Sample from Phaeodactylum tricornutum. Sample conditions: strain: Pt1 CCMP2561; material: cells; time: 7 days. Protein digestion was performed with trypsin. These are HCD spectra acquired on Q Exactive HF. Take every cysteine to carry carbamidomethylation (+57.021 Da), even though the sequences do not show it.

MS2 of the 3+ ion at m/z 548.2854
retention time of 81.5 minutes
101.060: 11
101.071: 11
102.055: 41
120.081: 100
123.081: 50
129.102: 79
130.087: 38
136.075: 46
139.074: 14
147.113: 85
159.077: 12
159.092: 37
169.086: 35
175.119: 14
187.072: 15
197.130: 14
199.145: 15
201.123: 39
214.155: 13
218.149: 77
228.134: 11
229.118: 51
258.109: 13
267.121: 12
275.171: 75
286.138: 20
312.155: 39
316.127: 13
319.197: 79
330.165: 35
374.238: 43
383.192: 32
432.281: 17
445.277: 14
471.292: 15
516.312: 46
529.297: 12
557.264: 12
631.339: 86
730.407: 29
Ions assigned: 147.113 y1, 218.149 y2, 275.171 y3, 374.238 y4, 445.277 y5, 516.312 y6, 631.339 y7, 730.407 y8, 557.264 b4, 129.102 y1-18, 130.087 y1-17, 201.123 y2-17, 101.071 a1, 214.155 a2, 159.077 EG-28 internal, 187.072 EG internal, 228.134 GAV internal, 229.118 EV internal, 258.109 EGA internal, 286.138 VEG internal, 316.127 WE internal, 102.055 imm. E, 159.092 imm. W
Peptide call: QIWEVEGAVDAAVGAK (almost certain)
Monoisotopic mass: 1641.8362 Da | Intensity explained: 61% | Species: Phaeodactylum tricornutum | Measured neutral mass: 1641.834 Da